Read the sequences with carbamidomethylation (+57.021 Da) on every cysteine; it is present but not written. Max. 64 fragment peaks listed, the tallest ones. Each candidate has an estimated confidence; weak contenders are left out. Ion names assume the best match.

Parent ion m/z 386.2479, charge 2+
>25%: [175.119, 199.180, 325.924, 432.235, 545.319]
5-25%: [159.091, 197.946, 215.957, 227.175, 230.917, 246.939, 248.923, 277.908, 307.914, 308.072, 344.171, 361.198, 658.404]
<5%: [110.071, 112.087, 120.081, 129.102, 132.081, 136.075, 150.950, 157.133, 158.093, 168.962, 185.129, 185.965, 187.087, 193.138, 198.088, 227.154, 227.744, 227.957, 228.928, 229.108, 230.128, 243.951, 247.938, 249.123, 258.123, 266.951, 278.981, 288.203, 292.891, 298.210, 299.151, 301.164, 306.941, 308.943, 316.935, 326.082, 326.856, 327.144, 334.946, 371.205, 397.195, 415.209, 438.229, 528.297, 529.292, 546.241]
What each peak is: 112.09 imm R-NH3, 158.09 y1-NH3, 175.12 y1, 199.18 a2, 227.18 b2, 371.21 int GKQG, 528.30 y5-NH3, 545.32 y5, 658.40 y6
Call: LIGKQGR
Chance of being right: 60%

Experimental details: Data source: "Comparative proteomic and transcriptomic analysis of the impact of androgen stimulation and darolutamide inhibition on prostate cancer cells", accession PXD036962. Biological source: Homo sapiens. The sample: strain: VCaP; material: prostate cancer cell line. Peptides were produced with trypsin as the protease. Spectra were acquired by HCD fragmentation; the instrument was Q Exactive Plus.